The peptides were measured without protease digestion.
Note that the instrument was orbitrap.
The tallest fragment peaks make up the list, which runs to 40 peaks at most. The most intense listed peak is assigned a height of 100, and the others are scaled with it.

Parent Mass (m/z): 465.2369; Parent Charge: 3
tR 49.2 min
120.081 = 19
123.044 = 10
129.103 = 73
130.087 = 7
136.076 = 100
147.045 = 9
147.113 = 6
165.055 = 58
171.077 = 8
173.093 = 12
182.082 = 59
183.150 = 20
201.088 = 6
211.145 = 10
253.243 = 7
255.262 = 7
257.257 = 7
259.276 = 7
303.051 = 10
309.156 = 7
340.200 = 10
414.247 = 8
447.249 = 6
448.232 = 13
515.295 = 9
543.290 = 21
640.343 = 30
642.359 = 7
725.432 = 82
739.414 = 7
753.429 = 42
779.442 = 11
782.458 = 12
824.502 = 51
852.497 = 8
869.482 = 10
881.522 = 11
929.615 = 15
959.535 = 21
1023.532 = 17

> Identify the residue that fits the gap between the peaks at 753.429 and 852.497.
The spacing comes out at 99.068. That corresponds to valine (V), residue mass 99.068.

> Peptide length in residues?
It has 12 residues.

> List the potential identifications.
REKEPIVGSTDY (0.99)

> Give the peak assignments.
136.076	imm(Y)
182.082	y1
414.247	b3
515.295	a4
543.290	b4
640.343	b5
725.432	a6
753.429	b6
824.502	a7
852.497	b7

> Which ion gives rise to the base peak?
Peak m/z 136.076 -> imm(Y): the immonium ion of tyrosine.

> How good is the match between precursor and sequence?
The theoretical value, m/z 465.2368, yields a relative error of +0.3 ppm.